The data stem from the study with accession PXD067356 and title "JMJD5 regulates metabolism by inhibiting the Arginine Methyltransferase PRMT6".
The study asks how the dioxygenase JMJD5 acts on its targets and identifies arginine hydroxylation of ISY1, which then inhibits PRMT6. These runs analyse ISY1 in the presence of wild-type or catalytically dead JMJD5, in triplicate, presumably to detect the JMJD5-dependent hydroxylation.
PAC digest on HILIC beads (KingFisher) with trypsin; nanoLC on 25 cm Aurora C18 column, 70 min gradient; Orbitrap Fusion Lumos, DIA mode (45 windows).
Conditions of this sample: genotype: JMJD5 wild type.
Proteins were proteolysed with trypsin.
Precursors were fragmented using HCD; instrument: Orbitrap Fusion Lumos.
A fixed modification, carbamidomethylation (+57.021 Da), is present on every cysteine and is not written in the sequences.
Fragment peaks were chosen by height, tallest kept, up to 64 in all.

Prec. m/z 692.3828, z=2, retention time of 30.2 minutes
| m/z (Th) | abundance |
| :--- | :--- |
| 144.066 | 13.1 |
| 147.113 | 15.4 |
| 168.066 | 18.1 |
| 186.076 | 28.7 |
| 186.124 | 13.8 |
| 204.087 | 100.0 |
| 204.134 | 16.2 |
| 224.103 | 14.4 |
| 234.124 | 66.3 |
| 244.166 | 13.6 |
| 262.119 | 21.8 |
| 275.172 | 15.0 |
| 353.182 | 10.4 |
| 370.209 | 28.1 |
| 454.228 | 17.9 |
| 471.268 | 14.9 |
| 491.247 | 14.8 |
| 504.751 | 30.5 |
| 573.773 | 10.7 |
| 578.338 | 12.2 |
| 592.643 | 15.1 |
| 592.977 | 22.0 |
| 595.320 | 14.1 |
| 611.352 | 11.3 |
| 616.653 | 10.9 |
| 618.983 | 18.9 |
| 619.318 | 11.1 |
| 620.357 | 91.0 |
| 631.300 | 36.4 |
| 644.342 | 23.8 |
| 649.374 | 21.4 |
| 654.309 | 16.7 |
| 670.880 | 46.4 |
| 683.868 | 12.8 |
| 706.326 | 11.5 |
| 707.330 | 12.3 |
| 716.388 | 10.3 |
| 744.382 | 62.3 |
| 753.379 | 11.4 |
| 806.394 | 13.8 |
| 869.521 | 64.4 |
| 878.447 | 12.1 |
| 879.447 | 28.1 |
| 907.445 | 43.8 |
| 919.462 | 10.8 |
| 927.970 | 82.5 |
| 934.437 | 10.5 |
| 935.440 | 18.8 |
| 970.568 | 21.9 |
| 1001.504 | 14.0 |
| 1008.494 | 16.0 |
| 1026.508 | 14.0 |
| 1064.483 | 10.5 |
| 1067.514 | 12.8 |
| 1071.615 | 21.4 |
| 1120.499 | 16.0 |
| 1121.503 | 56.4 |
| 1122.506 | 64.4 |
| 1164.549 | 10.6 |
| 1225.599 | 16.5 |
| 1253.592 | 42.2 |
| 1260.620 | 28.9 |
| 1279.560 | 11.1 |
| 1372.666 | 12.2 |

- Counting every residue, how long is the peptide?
  13 amino acid residues.

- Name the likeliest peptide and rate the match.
  (carb)-TPATTPEARVLGK (confidence 90%)

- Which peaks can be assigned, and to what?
  147.113 = y1, 186.124 = y2-H2O, 204.134 = y2, 224.103 = b2-H2O, 611.352 = y12-H2O^2, 620.357 = y12^2, 683.868 = prec-NH3^2, 869.521 = y8, 970.568 = y9, 1071.615 = y10

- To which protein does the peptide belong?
  THO complex subunit 2 (THOC2, Q8NI27, Homo sapiens), residues 1285 to 1297.

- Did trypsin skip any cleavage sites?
  Yes: after R9 (1 in all).

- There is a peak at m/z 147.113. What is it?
  The peak at m/z 147.113 comes from y1, that is, the last residue (K), charge 1+.

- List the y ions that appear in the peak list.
  y1, y2, y8, y9, y10 and y12.